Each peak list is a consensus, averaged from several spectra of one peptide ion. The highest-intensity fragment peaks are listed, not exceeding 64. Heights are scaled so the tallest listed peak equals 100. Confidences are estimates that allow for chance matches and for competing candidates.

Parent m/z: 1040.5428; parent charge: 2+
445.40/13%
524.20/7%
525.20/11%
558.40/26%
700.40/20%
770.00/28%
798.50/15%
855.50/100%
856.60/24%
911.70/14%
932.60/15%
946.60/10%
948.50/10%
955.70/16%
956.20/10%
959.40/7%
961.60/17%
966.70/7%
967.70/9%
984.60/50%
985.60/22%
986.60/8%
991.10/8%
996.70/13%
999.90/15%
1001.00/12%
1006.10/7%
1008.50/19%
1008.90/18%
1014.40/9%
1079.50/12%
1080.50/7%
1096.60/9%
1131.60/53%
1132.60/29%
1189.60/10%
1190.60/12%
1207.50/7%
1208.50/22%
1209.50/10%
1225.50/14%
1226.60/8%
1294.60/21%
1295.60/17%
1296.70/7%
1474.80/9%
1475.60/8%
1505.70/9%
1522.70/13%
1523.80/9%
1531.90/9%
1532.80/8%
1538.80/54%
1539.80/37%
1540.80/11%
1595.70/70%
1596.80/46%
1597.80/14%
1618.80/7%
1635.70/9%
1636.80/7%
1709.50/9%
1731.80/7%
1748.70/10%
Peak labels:
558.40	y5
855.50	y8
984.60	y9
1131.60	y10
1294.60	y11
1538.80	y13
770.00	y13++
1595.70	y14
798.50	y14++
955.70	y17++
991.10	y18++
1096.60	b10
1225.50	b11
1522.70	b14
1635.70	b15
966.70	y9-H2O
946.60	y17-H2O++
524.20	b6-H2O
525.20	b6-NH3
1079.50	b10-NH3
1207.50	b11-H2O
1208.50	b11-NH3
1505.70	b14-NH3
1618.80	b15-NH3
1731.80	b16-NH3
856.60	y8 iso1
985.60	y9 iso1
1080.50	b10-NH3 iso1
1132.60	y10 iso1
1209.50	b11-NH3 iso1
1226.60	b11 iso1
1295.60	y11 iso1
1523.80	b14 iso1
1539.80	y13 iso1
1596.80	y14 iso1
1636.80	b15 iso1
Peptide call: VASNLGPM[Oxidation]YFEPTVIINAK
Match confidence: very high
Other contenders: none found
PTMs: oxidation on M8; Formula: C95H150N22O28S

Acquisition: Species sampled: Schizosaccharomyces pombe. Fragmentation mode: CID. Fragment masses are of low resolution, good to about 0.5 m/z.